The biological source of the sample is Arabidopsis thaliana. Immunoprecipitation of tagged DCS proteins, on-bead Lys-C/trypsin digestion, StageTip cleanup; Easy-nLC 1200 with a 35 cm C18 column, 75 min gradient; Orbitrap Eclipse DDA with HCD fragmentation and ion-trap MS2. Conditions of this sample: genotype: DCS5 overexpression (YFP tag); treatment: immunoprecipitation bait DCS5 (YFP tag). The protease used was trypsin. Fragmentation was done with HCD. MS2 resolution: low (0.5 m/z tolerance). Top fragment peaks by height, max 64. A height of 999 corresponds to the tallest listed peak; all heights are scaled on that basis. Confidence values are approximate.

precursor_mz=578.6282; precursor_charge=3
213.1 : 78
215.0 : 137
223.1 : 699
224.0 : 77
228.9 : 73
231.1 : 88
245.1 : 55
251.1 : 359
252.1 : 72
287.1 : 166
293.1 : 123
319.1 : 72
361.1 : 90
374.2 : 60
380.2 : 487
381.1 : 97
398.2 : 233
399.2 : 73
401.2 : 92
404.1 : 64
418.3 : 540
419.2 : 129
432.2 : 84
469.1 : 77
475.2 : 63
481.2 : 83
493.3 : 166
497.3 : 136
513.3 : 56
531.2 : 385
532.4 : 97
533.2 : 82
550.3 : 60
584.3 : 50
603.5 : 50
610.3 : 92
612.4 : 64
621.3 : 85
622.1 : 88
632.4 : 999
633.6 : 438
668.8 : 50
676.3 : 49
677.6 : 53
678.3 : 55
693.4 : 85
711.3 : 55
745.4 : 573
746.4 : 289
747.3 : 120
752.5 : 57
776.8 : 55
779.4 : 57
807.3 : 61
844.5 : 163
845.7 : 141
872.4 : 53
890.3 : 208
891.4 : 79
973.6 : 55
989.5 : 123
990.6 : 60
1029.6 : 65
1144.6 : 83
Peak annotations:
y6+: 632.4
a2+: 223.1
y7+: 745.4
y4+: 418.3
b3+: 380.2
y6+ M+1: 633.6
y5+: 531.2
b2+: 251.1
y7+ M+1: 746.4
b8+: 890.3
y2-NH3+: 287.1
b4+: 493.3
y8+: 844.5
y4+ M+1: 419.2
b9+: 989.5
b3+ M+1: 381.1
y5+ M+1: 532.4
y4-NH3+: 401.2
y3+: 361.1
y12++: 621.3
y11+: 1144.6
b8+ M+1: 891.4
y10+: 1029.6
y12-H2O++: 612.4
b4-H2O+: 475.2
b9+ M+1: 990.6
y5-H2O+: 513.3
b8-H2O+: 872.4
y13-H2O++: 668.8
Likeliest peptide: SYELPDGQVITIGGER 0.99
Formula: C75H120N20O27 | Calculated monoisotopic mass: 1732.8632 Da | Explained intensity: 70% | Bonds covered: 11 of 15 | Protein match: Actin-11 (ACT11, P53496) | Residues: 241-256 | Protein's organism: Arabidopsis thaliana | Measured neutral mass: 1732.863 Da | Residues the ladder does not order: S1-Y2, G7-Q8, G14-R16